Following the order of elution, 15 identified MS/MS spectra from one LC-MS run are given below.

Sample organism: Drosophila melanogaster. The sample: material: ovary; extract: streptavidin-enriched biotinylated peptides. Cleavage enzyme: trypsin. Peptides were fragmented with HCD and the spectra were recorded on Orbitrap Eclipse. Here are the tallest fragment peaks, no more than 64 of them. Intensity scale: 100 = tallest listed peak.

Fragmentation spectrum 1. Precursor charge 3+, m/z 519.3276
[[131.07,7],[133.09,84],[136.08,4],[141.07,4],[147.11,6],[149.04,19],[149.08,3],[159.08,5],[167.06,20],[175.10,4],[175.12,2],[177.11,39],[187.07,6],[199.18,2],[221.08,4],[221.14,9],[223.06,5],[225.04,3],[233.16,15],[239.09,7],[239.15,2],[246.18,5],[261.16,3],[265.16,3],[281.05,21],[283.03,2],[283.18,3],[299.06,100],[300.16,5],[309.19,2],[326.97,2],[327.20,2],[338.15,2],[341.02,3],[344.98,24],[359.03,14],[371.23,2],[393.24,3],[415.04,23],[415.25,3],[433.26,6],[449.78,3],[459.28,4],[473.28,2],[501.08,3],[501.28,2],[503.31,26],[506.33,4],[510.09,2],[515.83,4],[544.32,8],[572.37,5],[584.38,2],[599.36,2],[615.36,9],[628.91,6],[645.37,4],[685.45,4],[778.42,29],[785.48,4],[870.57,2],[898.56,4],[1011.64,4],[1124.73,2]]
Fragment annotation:
  147.11 y1
  159.08 a2
  187.07 b2
  246.18 y2
  300.16 b3
  515.83 y9++
  572.37 y10++
  599.36 b11++
  628.91 y11++
  645.37 b6-H2O
  685.45 y12++
Best candidate: GEILIHRPAPIIVK
Confidence: fairly high
Monoisotopic mass: 1554.9610 Da; Bonds covered: 7 of 13

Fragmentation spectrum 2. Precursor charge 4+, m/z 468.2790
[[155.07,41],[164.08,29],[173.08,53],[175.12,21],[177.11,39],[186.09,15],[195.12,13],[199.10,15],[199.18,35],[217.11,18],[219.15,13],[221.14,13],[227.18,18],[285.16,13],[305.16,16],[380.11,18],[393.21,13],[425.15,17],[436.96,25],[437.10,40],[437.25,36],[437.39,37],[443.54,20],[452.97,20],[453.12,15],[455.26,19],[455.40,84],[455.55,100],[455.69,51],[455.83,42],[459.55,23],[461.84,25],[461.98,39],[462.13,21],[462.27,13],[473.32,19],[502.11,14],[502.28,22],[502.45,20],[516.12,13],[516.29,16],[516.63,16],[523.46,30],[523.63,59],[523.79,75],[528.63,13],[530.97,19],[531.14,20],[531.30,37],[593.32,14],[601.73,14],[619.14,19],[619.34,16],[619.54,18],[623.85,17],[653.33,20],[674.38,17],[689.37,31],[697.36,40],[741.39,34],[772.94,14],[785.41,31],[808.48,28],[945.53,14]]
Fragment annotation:
  175.12 y1
  199.18 a2
  227.18 b2
  623.85 y11++
  772.94 y14++
  808.48 y7
  945.53 y8
Best candidate: IIVGQLSTIHGNIVLHR
Confidence: fairly high
Monoisotopic mass: 1869.0949 Da; Bonds covered: 6 of 16

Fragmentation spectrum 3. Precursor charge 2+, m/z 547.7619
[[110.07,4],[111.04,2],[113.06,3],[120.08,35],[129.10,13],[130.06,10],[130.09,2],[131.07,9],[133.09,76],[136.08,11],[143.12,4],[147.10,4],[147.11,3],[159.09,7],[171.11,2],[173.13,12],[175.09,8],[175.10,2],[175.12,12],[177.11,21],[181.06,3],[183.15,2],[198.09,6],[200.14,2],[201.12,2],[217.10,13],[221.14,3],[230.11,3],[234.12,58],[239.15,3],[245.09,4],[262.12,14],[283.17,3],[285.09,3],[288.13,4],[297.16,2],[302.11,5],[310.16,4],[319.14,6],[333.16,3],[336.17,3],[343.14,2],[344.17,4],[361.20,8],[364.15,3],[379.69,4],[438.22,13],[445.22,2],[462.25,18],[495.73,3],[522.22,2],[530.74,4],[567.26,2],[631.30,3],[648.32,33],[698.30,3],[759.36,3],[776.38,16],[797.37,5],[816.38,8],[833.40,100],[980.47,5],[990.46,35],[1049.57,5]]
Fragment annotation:
  120.08 imm F
  159.09 imm W
  175.12 y1
  234.12 a2
  245.09 b2-NH3
  262.12 b2
  288.13 int WT
  302.11 b3-NH3
  319.14 b3
  333.16 int FGQ
  344.17 y2-NH3
  361.20 y2
  379.69 y5-H2O++
  445.22 y3-NH3
  462.25 y3
  631.30 y4-NH3
  648.32 y4
  759.36 y5-NH3
  776.38 y5
  816.38 y6-NH3
  833.40 y6
  980.47 y7
Best candidate: NFGQWTWR
Confidence: high
Monoisotopic mass: 1093.5094 Da; Bonds covered: 7 of 7

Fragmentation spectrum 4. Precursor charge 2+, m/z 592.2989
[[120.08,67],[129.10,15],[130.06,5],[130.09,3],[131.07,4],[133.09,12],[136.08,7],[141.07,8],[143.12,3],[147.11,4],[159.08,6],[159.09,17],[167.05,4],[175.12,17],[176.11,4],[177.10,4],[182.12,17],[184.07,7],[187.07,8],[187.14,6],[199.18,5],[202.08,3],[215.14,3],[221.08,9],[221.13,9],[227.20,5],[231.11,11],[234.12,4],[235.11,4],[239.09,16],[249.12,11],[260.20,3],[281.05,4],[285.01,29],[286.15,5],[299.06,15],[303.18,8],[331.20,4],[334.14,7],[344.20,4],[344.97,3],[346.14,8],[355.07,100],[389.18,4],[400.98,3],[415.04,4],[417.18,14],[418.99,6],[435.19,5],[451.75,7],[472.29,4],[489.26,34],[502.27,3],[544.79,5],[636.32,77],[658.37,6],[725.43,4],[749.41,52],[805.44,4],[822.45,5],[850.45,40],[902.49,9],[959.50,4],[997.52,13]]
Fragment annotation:
  120.08 imm F
  159.08 a2
  159.09 imm W
  175.12 y1
  187.07 b2
  187.14 int TL-CO
  215.14 int TL
  221.13 int FT-CO
  231.11 int FT-H2O
  249.12 int FT
  286.15 y2-NH3
  303.18 y2
  334.14 b3
  417.18 b4-H2O
  435.19 b4
  489.26 y3
  636.32 y4
  749.41 y5
  850.45 y6
  997.52 y7
Best candidate: ADFTLFWQR
Confidence: high
Monoisotopic mass: 1182.5822 Da; Bonds covered: 7 of 8

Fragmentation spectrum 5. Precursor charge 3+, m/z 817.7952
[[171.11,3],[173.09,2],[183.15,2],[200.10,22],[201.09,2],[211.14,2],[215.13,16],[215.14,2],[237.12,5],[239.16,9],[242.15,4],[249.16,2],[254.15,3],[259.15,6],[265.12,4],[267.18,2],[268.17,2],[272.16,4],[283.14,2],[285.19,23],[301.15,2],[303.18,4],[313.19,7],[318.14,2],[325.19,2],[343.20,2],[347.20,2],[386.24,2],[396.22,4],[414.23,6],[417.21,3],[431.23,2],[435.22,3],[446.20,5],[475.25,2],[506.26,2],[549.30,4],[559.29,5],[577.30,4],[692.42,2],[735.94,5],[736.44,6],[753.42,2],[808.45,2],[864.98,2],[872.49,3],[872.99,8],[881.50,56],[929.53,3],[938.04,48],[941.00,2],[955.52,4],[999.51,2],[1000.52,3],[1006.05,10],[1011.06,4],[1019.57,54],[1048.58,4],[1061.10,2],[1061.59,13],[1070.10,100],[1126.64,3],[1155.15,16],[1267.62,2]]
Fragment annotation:
  171.11 int GI
  200.10 b3
  215.14 int IT
  237.12 int TY-CO
  242.15 int IQ
  254.15 int GIT-H2O
  265.12 int TY
  272.16 int GIT
  285.19 a4
  313.19 b4
  343.20 int AGIT
  386.24 a5
  396.22 b5-H2O
  414.23 b5
  435.22 int GITY
  506.26 int TYIQ
  549.30 a6
  559.29 b6-H2O
  577.30 b6
  692.42 y12++
  735.94 y13++
  736.44 y13++ isotope
  872.49 y15-H2O++
  872.99 y15-NH3++
  881.50 y15++
  929.53 y16-NH3++
  938.04 y16++
  1011.06 y17-NH3++
  1019.57 y17++
  1061.10 y18-H2O++
  1061.59 y18-NH3++
  1070.10 y18++
  1126.64 y19++
  1155.15 y20++
Best candidate: AAGITYIQYSNIAARILRESLK
Confidence: fairly high
Monoisotopic mass: 2450.3645 Da; Bonds covered: 8 of 21

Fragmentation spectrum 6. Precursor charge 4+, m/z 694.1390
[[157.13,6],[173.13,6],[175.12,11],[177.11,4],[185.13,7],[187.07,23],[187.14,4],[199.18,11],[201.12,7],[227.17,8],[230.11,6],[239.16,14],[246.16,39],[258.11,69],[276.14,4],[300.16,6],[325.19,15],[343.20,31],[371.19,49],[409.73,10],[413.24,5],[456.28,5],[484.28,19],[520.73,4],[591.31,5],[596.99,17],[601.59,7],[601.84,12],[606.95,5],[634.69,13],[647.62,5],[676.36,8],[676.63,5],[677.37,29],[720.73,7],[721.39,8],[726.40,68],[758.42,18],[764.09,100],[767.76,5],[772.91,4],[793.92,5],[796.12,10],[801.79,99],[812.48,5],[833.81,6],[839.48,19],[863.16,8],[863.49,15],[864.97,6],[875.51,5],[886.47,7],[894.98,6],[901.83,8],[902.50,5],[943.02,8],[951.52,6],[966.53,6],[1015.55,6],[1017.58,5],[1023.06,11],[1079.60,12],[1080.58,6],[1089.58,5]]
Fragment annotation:
  157.13 int AI-CO
  173.13 int SL-CO
  175.12 y1
  185.13 int AI
  187.07 b2
  199.18 int II-CO
  201.12 int SL
  227.17 int II
  230.11 a3
  246.16 y2
  258.11 b3
  276.14 int FQ
  300.16 int DAI
  343.20 a4
  371.19 b4
  409.73 y7++
  413.24 int DAII
  456.28 a5
  484.28 b5
  596.99 y16+++
  634.69 y17+++
  647.62 y23++++
  677.37 y18+++
  726.40 y19+++
  764.09 y20+++
  793.92 y14-NH3++
  801.79 y21+++
  839.48 y22+++
  863.16 y23+++
  863.49 y23+++ isotope
  886.47 y16-NH3++
  894.98 y16++
  943.02 y17-NH3++
  951.52 y17++
  1015.55 y18++
  1080.58 y19-NH3++
Best candidate: ADAIIIFQLGKILNSRSDRSSLEAR
Confidence: fairly high
Monoisotopic mass: 2772.5246 Da; Bonds covered: 11 of 24

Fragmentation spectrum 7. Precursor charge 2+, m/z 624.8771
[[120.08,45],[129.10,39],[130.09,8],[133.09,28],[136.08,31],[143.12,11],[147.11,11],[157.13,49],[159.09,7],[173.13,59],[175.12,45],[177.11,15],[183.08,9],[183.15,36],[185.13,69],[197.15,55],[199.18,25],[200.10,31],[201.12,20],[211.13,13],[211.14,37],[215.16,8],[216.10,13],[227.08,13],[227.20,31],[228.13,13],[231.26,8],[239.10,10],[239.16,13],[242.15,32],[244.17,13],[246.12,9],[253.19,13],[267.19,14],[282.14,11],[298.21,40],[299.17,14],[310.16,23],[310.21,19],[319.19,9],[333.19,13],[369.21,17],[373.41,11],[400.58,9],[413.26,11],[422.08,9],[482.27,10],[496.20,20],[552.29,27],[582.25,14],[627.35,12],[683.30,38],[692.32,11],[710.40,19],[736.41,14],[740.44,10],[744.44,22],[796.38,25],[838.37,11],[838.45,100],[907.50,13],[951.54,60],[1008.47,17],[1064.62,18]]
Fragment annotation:
  120.08 imm F
  157.13 a2
  175.12 y1
  185.13 b2
  242.15 int LGA
  298.21 b3
  710.40 y5
  838.45 y7
  951.54 y8
  1064.62 y9
Best candidate: ALLLGAQLFFR
Confidence: high
Monoisotopic mass: 1247.7390 Da; Bonds covered: 5 of 10

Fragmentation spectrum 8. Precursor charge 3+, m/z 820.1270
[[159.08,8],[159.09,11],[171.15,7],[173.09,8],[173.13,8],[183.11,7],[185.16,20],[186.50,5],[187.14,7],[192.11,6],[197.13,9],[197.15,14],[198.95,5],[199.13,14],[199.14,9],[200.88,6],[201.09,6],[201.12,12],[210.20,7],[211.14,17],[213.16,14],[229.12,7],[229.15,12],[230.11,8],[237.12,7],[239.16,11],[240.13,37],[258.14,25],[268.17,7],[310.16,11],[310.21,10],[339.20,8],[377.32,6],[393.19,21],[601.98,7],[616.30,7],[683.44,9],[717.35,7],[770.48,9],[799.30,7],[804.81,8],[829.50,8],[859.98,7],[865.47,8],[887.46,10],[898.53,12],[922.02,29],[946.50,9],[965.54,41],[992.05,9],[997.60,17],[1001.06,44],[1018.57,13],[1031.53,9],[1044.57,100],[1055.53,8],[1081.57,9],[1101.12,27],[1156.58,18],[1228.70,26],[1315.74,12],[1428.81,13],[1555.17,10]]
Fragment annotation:
  159.08 b2
  240.13 b3-H2O
  258.14 b3
  922.02 y16++
  965.54 y17++
  992.05 y18-H2O++
  1001.06 y18++
  1044.57 y19++
  1055.53 b12-H2O
  1101.12 y20++
Best candidate: ASVISASGESIAIFREIQILTPR
Confidence: fairly high
Monoisotopic mass: 2457.3591 Da; Bonds covered: 6 of 22

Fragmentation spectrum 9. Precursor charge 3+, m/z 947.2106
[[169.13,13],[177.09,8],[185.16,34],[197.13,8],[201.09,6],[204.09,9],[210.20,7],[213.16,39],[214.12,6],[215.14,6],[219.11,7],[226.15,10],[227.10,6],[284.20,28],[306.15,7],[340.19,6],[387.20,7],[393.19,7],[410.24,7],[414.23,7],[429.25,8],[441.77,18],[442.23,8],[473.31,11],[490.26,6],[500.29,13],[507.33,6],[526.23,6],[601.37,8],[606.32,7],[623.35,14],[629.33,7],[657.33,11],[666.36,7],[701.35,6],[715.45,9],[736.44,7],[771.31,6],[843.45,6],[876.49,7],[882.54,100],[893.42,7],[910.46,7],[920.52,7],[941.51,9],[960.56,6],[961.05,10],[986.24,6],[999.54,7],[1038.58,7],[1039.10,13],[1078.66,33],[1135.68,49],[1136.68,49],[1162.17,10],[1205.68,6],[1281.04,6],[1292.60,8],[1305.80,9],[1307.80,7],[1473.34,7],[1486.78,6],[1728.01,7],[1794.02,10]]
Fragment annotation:
  169.13 int PV-CO
  185.16 a2
  197.13 int PV
  213.16 b2
  214.12 int NV
  219.11 int AF
  226.15 int KP
  227.10 int PE
  284.20 b3
  306.15 int AFS
  340.19 int PEI
  410.24 int PAIQ
  441.77 y8++
  473.31 y4
  500.29 b5-H2O
  601.37 y5
  623.35 int PAIQNV
  657.33 int PEIM(ox)GI
  876.49 y25+++
  882.54 y8
  920.52 b9
  960.56 y18++
  961.05 y18++ isotope
  1038.58 y20++
  1078.66 y10
  1135.68 y11
  1136.68 y11 isotope
  1305.80 y13
  1728.01 y17-CH4SO
Best candidate: LVAFSFVGVKPEIM(ox)GIGPVPAIQNVLK
Confidence: fairly high
Monoisotopic mass: 2838.6081 Da; Bonds covered: 10 of 26

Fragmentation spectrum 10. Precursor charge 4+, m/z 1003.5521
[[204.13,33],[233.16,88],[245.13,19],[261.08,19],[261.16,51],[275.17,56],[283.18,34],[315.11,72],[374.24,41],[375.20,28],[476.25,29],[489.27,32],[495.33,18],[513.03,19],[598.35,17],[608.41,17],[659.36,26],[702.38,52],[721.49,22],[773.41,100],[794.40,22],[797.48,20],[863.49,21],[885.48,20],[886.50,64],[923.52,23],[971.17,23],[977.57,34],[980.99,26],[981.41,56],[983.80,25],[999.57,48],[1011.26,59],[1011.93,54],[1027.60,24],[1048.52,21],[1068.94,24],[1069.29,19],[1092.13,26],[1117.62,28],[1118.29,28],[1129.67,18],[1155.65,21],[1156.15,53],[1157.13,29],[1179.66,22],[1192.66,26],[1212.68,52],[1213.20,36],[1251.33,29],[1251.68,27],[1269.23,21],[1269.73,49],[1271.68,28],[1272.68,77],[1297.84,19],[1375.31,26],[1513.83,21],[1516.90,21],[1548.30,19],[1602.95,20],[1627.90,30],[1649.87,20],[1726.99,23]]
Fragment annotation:
  204.13 y2
  233.16 a2
  261.16 b2
  275.17 y3
  283.18 int PGK
  374.24 y4
  375.20 b3
  476.25 b4
  489.27 y5
  495.33 int PGKVL
  608.41 int PGKVLL
  702.38 y7
  773.41 y8
  863.49 y16++
  886.50 y9
  981.41 b8
  999.57 y10
  1155.65 y21++
  1156.15 y21++ isotope
Best candidate: IFNTWM(ox)GDPGKVLLLEEVVKVIQEEKLLANVDVAGK
Confidence: fairly high
Monoisotopic mass: 4010.1802 Da; Bonds covered: 14 of 35

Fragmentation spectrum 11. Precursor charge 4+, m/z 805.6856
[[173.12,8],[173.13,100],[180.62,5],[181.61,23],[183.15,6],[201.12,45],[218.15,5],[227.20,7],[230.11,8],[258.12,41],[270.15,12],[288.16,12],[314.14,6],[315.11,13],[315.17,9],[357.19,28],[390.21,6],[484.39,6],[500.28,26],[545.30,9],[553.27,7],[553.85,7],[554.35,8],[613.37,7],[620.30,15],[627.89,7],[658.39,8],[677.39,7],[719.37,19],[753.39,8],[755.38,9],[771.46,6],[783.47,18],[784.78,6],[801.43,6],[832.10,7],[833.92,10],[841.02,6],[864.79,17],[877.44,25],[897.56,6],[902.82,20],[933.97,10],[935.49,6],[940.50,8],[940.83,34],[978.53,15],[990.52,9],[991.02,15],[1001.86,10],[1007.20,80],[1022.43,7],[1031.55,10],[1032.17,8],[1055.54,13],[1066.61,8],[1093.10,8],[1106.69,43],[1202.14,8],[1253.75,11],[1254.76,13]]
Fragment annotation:
  173.13 a2
  201.12 b2
  270.15 b3-H2O
  288.16 b3
  315.17 int SLN
  390.21 y3
  620.30 y5
  677.39 b12++
  719.37 y6
  801.43 b21+++
  833.92 y14++
  864.79 y22+++
  877.44 y15++
  933.97 y16++
  940.50 y24+++
  990.52 y17++
  991.02 y17++ isotope
  1007.20 y26+++
Best candidate: TVSLNIVERVELISANFIRC(cam)SVVTETNR
Confidence: fairly high
Monoisotopic mass: 3218.7081 Da; Bonds covered: 12 of 27

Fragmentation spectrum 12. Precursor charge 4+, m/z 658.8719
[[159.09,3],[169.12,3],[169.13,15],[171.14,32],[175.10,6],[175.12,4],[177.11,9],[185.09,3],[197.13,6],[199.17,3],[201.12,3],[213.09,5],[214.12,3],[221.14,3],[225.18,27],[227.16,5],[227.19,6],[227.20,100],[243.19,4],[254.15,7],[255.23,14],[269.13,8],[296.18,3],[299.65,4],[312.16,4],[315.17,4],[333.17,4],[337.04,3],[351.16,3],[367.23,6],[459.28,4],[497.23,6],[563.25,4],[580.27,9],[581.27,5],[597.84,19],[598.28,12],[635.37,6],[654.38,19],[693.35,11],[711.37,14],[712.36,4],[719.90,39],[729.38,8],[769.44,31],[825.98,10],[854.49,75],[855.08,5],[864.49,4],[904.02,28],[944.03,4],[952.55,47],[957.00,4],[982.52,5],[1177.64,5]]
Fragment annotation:
  169.13 int PV-CO
  175.12 y1
  197.13 int PV
  201.12 int TV
  213.09 b2-H2O
  214.12 int VN
  254.15 int PVG
  312.16 b3-H2O
  315.17 int TVN
  367.23 int LPVG
  497.23 b5-H2O
  597.84 y9++
  598.28 b6-H2O
  635.37 y16+++
  654.38 y10++
  711.37 b7-H2O
  712.36 b7-NH3
  719.90 y11++
  729.38 b7
  769.44 y12++
  825.98 y13++
  854.49 y14++
  904.02 y15++
  944.03 y16-NH3++
  952.55 y16++
  982.52 b10
  1177.64 b12-NH3
Best candidate: ETVNATLPVGLVMIFAIQEFKRR
Confidence: fairly high
Monoisotopic mass: 2631.4571 Da; Bonds covered: 9 of 22

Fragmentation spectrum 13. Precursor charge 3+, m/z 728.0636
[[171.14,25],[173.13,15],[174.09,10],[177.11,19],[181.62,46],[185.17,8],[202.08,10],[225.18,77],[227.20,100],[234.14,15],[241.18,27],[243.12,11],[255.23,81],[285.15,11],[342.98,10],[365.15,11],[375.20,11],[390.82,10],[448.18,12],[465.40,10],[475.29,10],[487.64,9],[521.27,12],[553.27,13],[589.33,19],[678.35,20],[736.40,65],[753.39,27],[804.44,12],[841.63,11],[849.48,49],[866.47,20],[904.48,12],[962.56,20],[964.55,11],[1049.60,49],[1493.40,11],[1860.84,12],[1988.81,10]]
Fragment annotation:
  174.09 a2
  202.08 b2
  234.14 y2
  285.15 int NLG
  365.15 b3
  375.20 int LFN
  448.18 b4-H2O
  475.29 y5
  589.33 y6
  678.35 b6
  736.40 y7
  849.48 y8
  962.56 y9
  1049.60 y10
Best candidate: NSYTVLIDNLSILFNLGASK
Confidence: high
Monoisotopic mass: 2181.1681 Da; Bonds covered: 10 of 19

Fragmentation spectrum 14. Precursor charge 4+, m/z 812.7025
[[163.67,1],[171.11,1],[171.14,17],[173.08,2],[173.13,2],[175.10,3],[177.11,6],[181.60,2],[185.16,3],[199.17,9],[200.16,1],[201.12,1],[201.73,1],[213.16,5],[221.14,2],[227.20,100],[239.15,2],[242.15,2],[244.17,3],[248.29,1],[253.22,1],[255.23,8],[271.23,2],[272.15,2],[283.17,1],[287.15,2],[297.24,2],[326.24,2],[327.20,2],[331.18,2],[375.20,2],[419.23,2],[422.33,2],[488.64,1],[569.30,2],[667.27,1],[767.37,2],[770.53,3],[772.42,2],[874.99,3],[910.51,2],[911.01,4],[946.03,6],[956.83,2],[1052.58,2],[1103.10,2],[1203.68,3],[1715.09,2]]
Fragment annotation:
  185.16 a2
  213.16 b2
  244.17 y2
  326.24 b3
  874.99 y15++
  910.51 y16++
  911.01 y16++ isotope
  946.03 y17++
  1052.58 y19++
  1103.10 y20++
Best candidate: VLITGGGIANFTNVAATFQGIITALREFQPK
Confidence: fairly high
Monoisotopic mass: 3246.7765 Da; Bonds covered: 8 of 30

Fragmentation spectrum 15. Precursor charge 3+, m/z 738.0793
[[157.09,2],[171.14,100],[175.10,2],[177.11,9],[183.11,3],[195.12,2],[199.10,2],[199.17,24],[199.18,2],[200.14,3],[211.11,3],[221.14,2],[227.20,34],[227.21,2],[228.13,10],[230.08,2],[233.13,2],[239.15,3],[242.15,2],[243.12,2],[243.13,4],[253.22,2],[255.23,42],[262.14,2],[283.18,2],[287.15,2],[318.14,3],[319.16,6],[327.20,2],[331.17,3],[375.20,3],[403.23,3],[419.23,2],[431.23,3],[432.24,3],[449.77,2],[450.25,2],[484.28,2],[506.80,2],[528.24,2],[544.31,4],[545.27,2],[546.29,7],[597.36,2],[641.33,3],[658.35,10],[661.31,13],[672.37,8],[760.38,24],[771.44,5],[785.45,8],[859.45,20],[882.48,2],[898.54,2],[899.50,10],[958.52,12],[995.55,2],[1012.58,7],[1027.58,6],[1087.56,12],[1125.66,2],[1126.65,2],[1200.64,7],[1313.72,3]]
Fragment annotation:
  200.14 a2
  211.11 b2-NH3
  228.13 b2
  262.14 y2
  318.14 int PYG
  319.16 y3
  431.23 int PYGL
  432.24 y4
  484.28 int QILE
  528.24 b5-NH3
  544.31 int PYGLI
  545.27 b5
  546.29 y5
  641.33 b6-NH3
  658.35 b6
  661.31 y6
  672.37 int PYGLIQ
  760.38 y7
  771.44 b7
  859.45 y8
  882.48 b8-NH3
  899.50 b8
  958.52 y9
  995.55 b9-NH3
  1012.58 b9
  1087.56 y10
  1125.66 b10
  1200.64 y11
  1313.72 y12
Best candidate: INPYGLIQILEVVVDNIGDK
Confidence: high
Monoisotopic mass: 2211.2151 Da; Bonds covered: 15 of 19